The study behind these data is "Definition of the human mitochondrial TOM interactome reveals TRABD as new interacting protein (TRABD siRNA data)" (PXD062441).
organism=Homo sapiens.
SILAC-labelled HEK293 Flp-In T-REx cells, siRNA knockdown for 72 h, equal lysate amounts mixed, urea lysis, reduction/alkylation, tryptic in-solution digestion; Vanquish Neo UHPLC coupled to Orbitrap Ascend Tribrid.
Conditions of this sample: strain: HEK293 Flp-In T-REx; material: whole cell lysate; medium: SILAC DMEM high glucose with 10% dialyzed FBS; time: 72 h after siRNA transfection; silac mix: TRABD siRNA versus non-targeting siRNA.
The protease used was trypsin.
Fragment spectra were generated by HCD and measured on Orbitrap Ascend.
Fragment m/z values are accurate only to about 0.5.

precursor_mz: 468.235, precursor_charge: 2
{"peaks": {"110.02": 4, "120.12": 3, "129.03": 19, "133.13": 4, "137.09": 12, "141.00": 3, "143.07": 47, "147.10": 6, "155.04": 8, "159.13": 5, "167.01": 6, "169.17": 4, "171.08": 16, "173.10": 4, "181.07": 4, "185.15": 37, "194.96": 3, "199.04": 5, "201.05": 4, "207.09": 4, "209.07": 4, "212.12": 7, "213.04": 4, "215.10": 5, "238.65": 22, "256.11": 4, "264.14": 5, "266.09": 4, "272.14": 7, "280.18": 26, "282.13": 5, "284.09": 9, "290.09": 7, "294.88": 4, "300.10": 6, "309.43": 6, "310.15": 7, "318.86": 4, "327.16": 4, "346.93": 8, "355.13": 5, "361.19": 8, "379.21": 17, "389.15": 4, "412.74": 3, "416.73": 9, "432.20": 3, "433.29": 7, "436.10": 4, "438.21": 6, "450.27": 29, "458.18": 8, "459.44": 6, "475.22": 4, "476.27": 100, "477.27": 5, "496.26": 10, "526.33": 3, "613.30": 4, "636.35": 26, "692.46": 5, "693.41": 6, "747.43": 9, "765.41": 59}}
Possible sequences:
#1 AVEC(cam)PPPR(+10) | almost certain, 99%
Elemental formula: C33[13C]6H64N8[15N]4O12S | Calculated mass: 934.4570 Da | Cleavages seen: 5 of 7 | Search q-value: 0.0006 | Species: Homo sapiens | Neutral mass: 934.455 Da
Assigned peaks: y4 476.27 | y6 765.41 | a2 143.07 | y1 185.15 | y5 636.35 | y4²⁺ 238.65 | y3 379.21 | b2 171.08 | y6-H2O 747.43 | y3-H2O 361.19 | a3 272.14 | b3 300.10 | y4 M+1 477.27 | y2-H2O 264.14